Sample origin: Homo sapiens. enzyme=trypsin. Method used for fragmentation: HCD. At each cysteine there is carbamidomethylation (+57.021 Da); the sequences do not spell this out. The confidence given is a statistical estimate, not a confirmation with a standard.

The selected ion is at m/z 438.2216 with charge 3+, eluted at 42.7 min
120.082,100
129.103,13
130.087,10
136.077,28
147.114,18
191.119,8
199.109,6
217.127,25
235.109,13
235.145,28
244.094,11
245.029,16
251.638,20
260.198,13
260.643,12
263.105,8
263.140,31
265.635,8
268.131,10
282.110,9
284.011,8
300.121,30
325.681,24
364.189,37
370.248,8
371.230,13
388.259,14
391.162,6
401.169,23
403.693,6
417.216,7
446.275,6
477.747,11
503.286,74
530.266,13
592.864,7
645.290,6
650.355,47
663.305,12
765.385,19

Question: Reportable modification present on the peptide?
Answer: No, there is none to report.

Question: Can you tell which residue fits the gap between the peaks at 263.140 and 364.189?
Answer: Gap of 101.049 observed, consistent with residue mass 101.048 for threonine (T).

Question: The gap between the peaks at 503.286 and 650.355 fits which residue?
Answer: The match is phenylalanine (F): gap 147.069, residue mass 147.068.

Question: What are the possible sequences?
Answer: YVTPSDFDQLK
Est. probability: 0.99

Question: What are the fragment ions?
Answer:
- 120.082: imm(F)
- 129.103: y1-H2O
- 130.087: y1-NH3
- 136.077: imm(Y)
- 147.114: y1
- 199.109: internal TP
- 235.109: internal DF-CO
- 235.145: a2
- 244.094: internal DQ
- 260.198: y2
- 263.105: internal DF
- 263.140: b2
- 282.110: internal PSD-H2O
- 300.121: internal PSD
- 325.681: y5²⁺
- 364.189: b3
- 370.248: y3-H2O
- 371.230: y3-NH3
- 388.259: y3
- 391.162: internal FDQ
- 401.169: internal TPSD
- 503.286: y4
- 530.266: b5-H2O
- 645.290: b6-H2O
- 650.355: y5
- 663.305: b6
- 765.385: y6

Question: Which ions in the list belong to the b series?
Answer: b2, b3 and b6.

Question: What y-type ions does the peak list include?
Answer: y1, y2, y3, y4, y5 and y6.

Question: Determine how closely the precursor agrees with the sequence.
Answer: The deviation from the calculated m/z of 438.2188 is +6.3 ppm.

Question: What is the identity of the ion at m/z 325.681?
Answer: The peak at m/z 325.681 is y5²⁺: the last 5 residues (FDQLK), charge 2+.